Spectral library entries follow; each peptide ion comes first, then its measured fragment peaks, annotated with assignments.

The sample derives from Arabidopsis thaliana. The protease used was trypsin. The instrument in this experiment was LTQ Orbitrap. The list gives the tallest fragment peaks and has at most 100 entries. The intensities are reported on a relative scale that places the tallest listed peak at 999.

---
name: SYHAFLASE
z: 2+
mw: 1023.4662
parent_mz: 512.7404
mass: [110.657,110.740,117.070,129.101,136.076,143.996,148.060,217.080,222.500,223.107,235.092,249.121,251.102,263.142,336.084,343.199,388.162,424.142,456.655,459.200,469.171,606.261,707.217,719.356]
int: [66,66,113,91,94,77,383,161,110,999,430,115,612,720,139,146,127,260,144,344,356,161,116,170]
label: [null,null,null,null,"Imm-Y",null,"y1","y2-H2O",null,"a2","y2",null,"b2",null,null,null,"b3",null,null,"b4",null,"b5",null,"b6"]
Estimated probability: 0.99

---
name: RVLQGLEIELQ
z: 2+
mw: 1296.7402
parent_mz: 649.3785
mass: [110.892,117.658,119.085,120.081,129.069,129.102,130.049,133.064,143.085,147.077,181.658,215.139,243.134,245.123,253.004,260.160,361.651,398.168,398.738,667.427,668.410,689.360,796.468,802.444,901.512,909.550,1010.602,1038.593,1124.671,1151.673]
int: [38,44,47,74,565,59,357,199,181,657,132,81,178,65,57,395,63,82,123,123,85,163,586,185,119,229,175,999,94,327]
label: [null,null,null,null,null,null,"y1-NH3",null,null,"y1",null,null,"y2-NH3",null,null,"y2",null,null,"b7(2+)","b6",null,null,"b7",null,null,"b8","a9","b9",null,"b10"]
Estimated probability: 0.99

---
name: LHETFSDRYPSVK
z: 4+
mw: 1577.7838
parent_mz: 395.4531
mass: [110.071,111.333,120.080,122.187,123.699,129.093,129.102,130.086,131.178,136.075,141.500,147.112,159.113,164.924,166.060,167.082,185.091,187.107,218.121,223.155,227.127,231.625,234.123,239.115,240.632,246.181,248.160,251.150,267.108,269.144,283.144,291.655,292.147,300.662,304.141,306.118,332.132,333.214,342.139,345.223,347.229,350.145,352.122,353.203,353.659,359.167,368.159,375.219,377.209,380.193,386.214,411.232,430.268,432.731,446.294,463.230,467.243,476.249,477.238,481.240,494.238,522.232,524.323,555.366,575.332,601.759,605.271,619.287,625.334,660.304,676.302,678.324,679.317,688.301,706.316,739.420,777.389,787.376,805.382]
int: [151,18,999,22,24,25,286,318,24,64,25,258,25,29,54,35,41,108,43,73,40,40,130,35,35,57,118,514,91,40,32,57,50,33,45,32,40,65,33,31,96,85,38,34,36,113,34,86,34,319,41,35,59,110,46,119,62,490,40,290,48,87,34,37,42,35,49,71,51,34,85,88,33,171,218,32,248,38,124]
label: ["Imm-H",null,"Imm-F",null,null,null,"y1-H2O","y1-NH3",null,"Imm-Y",null,"y1","int SV-CO",null,null,"int PS-H2O","int PS","int SV",null,"a2",null,null,null,"int HE-CO",null,"y2",null,"b2","int HE",null,null,null,null,null,null,null,null,"y3",null,null,null,"int HET-H2O",null,null,null,"int SDR","int HET","y6(2+)",null,"b3",null,null,"y4","y7(2+)",null,"b4-H2O","y8-H2O(2+)","y8(2+)",null,"b4",null,"int SDRY",null,null,null,null,null,null,null,null,null,null,null,null,null,null,null,null,null]
Estimated probability: 0.99

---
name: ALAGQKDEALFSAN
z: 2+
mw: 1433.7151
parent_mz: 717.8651
mass: [120.080,131.871,133.062,133.872,134.067,134.192,137.847,157.133,185.129,193.907,204.098,217.097,233.258,250.084,291.129,427.824,531.449,813.406,884.450,997.527]
int: [671,170,869,189,153,165,189,513,256,206,302,277,272,215,250,260,279,368,754,999]
label: ["Imm-F",null,"y1",null,"y1 M+1",null,null,"a2","b2",null,"y2",null,null,null,"y3",null,null,"b8","b9","b10"]
Estimated probability: 0.99